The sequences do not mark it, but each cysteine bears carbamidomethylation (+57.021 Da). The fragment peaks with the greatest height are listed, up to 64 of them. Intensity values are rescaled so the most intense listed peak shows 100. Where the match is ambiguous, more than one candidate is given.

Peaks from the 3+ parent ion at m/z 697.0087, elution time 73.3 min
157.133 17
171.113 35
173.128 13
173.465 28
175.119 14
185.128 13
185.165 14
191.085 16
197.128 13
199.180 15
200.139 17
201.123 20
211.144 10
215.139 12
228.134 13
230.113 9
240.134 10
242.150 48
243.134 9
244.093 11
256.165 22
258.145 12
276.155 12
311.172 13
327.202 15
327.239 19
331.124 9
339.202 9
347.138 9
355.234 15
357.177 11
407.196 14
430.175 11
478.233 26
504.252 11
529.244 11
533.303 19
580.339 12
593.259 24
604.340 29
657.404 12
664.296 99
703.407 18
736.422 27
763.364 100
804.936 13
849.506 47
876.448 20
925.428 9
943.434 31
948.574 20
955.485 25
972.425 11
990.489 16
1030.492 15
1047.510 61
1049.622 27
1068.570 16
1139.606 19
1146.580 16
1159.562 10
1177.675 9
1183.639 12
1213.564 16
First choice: VAAISAGDEEVGNLVADAMEK
ID confidence: 0.99
Modifications: none | Formula: C87H145N23O34S | Precursor error: -0.1 ppm | Cleavages seen: 13 of 20 | Measured neutral mass: 2088.004 Da | Residues whose order the peaks leave open: V1-A2, S5-E10, E20-K21
Peak identities:
* 157.133 = internal AI-CO
* 171.113 = b2
* 173.128 = internal IS-CO
* 185.128 = internal AI
* 200.139 = internal NL-CO
* 201.123 = internal IS
* 228.134 = internal NL
* 242.150 = b3
* 244.093 = internal AGD
* 256.165 = internal AAI
* 258.145 = y2-H2O
* 276.155 = y2
* 327.202 = internal NLV
* 327.239 = a4
* 331.124 = internal SAGD
* 355.234 = b4
* 357.177 = internal VADA
* 407.196 = y3
* 478.233 = y4
* 593.259 = y5
* 664.296 = y6
* 763.364 = y7
* 876.448 = y8
* 925.428 = b10-H2O
* 943.434 = b10
* 990.489 = y9
* 1030.492 = y10-NH3
* 1047.510 = y10
* 1146.580 = y11
* 1213.564 = b13

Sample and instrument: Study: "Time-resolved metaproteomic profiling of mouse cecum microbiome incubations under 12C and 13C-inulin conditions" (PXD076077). The peptides result from digestion with trypsin. Instrument used: Orbitrap Fusion. Fragmentation used: HCD.